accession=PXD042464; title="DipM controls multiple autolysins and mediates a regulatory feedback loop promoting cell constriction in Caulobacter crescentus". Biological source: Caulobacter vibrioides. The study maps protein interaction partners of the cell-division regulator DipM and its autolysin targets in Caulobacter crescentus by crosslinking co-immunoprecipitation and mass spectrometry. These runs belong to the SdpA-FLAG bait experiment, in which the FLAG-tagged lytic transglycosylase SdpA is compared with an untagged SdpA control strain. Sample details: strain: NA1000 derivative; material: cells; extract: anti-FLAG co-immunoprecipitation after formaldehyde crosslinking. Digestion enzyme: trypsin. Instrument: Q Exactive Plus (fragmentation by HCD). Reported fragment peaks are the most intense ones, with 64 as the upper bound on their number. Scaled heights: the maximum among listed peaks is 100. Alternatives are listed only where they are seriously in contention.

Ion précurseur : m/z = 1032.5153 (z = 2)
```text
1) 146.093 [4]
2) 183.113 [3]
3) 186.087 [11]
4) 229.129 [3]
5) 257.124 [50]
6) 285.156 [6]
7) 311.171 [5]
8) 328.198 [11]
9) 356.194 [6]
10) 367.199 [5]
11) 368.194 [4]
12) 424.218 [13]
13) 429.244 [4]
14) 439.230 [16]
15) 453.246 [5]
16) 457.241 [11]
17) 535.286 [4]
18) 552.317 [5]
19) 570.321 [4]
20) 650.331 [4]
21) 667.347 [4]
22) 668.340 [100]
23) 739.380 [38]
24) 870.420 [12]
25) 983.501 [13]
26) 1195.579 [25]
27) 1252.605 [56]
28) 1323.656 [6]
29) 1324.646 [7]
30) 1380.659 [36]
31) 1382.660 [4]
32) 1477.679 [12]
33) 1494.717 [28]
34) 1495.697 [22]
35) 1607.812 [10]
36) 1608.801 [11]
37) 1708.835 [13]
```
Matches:
1. AGQVTLNGAGPDLMAPFGGYK - confident, 99%
Modified residues: none; Formula: C92H142N24O28S; Theoretical neutral mass: 2063.0146 Da; Mass error: +0.7 ppm; Intensity explained: 87%; Backbone bonds with an ion: 14 of 20; Organism: Caulobacter vibrioides; Precursor neutral mass: 2063.016 Da; Order not fixed by the main ion series: A1-Q3, P11-D12, P16-F17, G19-K21
Peak identities: y3 367.20, y4 424.22, y6 668.34, y7 739.38, y8 870.42, y9 983.50, y11 1195.58, y12 1252.61, y13 1323.66, y14 1380.66, y15 1494.72, y16 1607.81, y17 1708.84, b3 257.12, b4 356.19, b5 457.24, b6 570.32, y15-NH3 1477.68, b5-H2O 439.23, b6-H2O 552.32, b7-NH3 667.35, a3 229.13, a4 328.20, a5 429.24, int(GQ) 186.09, int(GQV) 285.16